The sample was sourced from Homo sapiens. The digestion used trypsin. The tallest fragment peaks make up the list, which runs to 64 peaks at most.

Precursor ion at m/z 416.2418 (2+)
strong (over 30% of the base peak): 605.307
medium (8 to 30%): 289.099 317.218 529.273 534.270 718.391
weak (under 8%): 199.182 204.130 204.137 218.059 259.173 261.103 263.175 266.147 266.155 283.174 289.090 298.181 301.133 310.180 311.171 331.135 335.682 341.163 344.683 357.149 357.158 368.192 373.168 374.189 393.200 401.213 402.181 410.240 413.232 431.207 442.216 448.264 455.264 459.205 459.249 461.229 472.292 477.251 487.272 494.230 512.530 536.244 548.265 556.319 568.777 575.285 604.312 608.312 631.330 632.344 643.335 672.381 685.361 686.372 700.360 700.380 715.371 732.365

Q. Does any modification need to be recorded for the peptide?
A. Yes, the peptide is modified: carbamidomethylation on C5.

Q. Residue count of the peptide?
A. The peptide is 8 residues long.

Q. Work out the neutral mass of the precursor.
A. Using (m/z − 1.00728) × 2, the mass is 830.469 Da.

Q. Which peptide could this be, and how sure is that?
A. LIAGC(cam)IGK (0.90)

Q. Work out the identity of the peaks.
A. a2 = 199.18, y2 = 204.14, internal GC(cam) = 218.06, internal AGC(cam) = 289.10, y3 = 317.22, internal IAGC(cam) = 402.18, y4 = 477.25, y5 = 534.27, y6 = 605.31, y7 = 718.39

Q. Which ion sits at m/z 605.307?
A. The m/z 605.307 peak is y6, meaning the last 6 residues (AGCIGK), charge 1+.

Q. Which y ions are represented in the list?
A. y2, y3, y4, y5, y6 and y7.

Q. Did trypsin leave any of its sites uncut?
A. The peptide contains none.

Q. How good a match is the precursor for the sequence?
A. The deviation from the calculated m/z of 416.2415 is +0.8 ppm.